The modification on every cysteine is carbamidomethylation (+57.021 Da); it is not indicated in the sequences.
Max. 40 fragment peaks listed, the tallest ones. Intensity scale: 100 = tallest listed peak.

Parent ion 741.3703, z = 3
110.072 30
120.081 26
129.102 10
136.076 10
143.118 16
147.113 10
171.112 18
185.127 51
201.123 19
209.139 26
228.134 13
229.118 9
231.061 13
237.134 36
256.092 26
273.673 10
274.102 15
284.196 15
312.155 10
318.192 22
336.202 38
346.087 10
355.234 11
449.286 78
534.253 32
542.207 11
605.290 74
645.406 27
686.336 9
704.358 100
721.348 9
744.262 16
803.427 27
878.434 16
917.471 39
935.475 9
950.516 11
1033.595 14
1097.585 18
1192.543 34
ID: HVVLPVDDDSDLNVVASFDR[Label:13C(6)15N(4)]
Conf.: 99%
Elemental formula: C90[13C]6H150N22[15N]4O34
Mass error: +0.0 ppm
From protein: Retinoblastoma-binding protein 5 (RBBP5, Q15291)
Residues: 142-161
Measured neutral mass: 2221.089 Da
Peak assignments: {"185.127": "y1", "534.253": "y4", "605.290": "y5", "704.358": "y6", "803.427": "y7", "917.471": "y8", "237.134": "b2", "336.202": "b3", "449.286": "b4", "273.673": "b5^2+", "645.406": "b6", "1192.543": "b11", "318.192": "b3-H2O", "209.139": "a2", "143.118": "VA-CO internal", "171.112": "VA internal", "201.123": "DL-CO internal", "228.134": "LN internal", "229.118": "DL internal", "231.061": "DD internal", "312.155": "PVD internal", "346.087": "DDD internal", "542.207": "PVDDD internal", "110.072": "imm(H)", "120.081": "imm(F)"}

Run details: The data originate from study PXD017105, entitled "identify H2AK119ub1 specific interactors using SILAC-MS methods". Source species: Homo sapiens. The sample: strain: HEK293T; material: nuclear extract pull-down; extract: mononucleosome pull-down, in-gel digest; bait: H2AK119ub1 mononucleosome and unmodified H2A mononucleosome mixed. Proteins were subjected to digestion with trypsin. Recorded with HCD fragmentation (instrument: Q Exactive).